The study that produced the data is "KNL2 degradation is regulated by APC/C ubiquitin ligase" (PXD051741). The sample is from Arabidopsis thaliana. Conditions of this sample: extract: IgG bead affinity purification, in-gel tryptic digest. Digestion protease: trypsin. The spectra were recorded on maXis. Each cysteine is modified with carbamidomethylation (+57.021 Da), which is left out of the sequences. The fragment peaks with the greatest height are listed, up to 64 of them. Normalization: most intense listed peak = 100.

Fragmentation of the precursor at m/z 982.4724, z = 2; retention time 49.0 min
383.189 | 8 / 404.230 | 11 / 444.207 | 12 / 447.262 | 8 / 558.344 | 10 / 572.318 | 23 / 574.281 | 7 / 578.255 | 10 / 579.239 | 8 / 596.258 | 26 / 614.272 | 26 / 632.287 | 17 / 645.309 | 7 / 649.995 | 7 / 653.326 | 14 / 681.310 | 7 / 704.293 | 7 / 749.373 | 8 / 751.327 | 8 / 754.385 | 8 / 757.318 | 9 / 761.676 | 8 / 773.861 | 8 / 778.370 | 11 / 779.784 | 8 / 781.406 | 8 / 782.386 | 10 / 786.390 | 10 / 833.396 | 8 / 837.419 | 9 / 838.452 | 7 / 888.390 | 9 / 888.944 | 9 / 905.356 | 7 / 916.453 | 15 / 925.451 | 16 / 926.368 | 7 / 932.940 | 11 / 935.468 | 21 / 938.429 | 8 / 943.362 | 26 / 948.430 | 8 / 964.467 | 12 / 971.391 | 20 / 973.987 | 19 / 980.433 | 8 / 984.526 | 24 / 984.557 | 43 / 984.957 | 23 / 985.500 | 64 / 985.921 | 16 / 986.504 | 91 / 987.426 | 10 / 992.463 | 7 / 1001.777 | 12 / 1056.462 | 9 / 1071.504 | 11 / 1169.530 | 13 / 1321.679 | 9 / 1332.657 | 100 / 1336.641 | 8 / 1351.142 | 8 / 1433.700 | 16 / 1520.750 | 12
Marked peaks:
404.230	y3
572.318	y5
935.468	y8
1332.657	y12
1433.700	y13
1520.750	y14
444.207	b4
632.287	b6
614.272	b6-H2O
Rank 1: ESLNSTPVNSDTFPAWAK
Conf.: 90%
Modifications: none
Elemental formula: C87H130N22O30
Calculated monoisotopic mass: 1962.9323 Da
Neutral mass: 1962.930 Da